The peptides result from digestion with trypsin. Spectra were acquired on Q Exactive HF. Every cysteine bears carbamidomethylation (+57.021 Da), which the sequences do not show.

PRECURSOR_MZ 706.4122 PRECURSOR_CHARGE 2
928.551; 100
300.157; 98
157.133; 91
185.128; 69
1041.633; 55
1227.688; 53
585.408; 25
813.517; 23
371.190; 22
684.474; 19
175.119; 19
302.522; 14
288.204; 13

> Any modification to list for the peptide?
None to report.

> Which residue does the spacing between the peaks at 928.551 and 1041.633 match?
A difference of 113.082 is observed; it matches leucine or isoleucine (L/I), residue mass 113.084.

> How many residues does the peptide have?
Length: 13 residues.

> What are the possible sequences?
ALDALDEVIALIR (99%)

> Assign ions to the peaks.
157.13 [a2], 175.12 [y1], 185.13 [b2], 288.20 [y2], 300.16 [b3], 371.19 [b4], 585.41 [y5], 684.47 [y6], 813.52 [y7], 928.55 [y8], 1041.63 [y9], 1227.69 [y11]

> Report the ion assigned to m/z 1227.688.
m/z 1227.688 is y11: the last 11 residues (DALDEVIALIR), charge 1+.

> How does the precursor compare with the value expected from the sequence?
Computed m/z 706.4114, giving +1.1 ppm error.